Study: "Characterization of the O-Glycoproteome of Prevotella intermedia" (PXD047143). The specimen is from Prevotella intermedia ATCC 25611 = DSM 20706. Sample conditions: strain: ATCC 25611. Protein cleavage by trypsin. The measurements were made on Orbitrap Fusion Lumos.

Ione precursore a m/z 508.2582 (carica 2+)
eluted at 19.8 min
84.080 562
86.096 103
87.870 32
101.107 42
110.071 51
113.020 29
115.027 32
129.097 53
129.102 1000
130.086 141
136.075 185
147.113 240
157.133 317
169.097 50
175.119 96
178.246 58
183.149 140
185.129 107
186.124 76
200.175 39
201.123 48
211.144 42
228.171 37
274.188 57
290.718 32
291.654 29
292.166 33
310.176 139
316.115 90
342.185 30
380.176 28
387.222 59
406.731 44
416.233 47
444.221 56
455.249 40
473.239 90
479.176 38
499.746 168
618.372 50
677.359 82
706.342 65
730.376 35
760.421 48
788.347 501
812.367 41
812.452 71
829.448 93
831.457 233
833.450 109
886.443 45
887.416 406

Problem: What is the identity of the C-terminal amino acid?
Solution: K (lysine).

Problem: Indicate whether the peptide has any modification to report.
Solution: Negative.

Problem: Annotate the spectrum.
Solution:
129.102	y1-H2O
84.080	imm. K-NH3
788.347	y6
887.416	y7
147.113	y1
136.075	imm. Y
499.746	parent-NH3(2+)
130.086	y1-NH3
310.176	y2
473.239	y3
316.115	internal-GEE
706.342	b6
211.144	b2-NH3
101.107	a1
200.175	a2
479.176	internal-GEEY
228.171	b2
292.166	y2-H2O

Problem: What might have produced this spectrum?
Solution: KVGEEYYK, firm

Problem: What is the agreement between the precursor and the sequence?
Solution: theoretical_mz=508.2584; error=-0.4 ppm.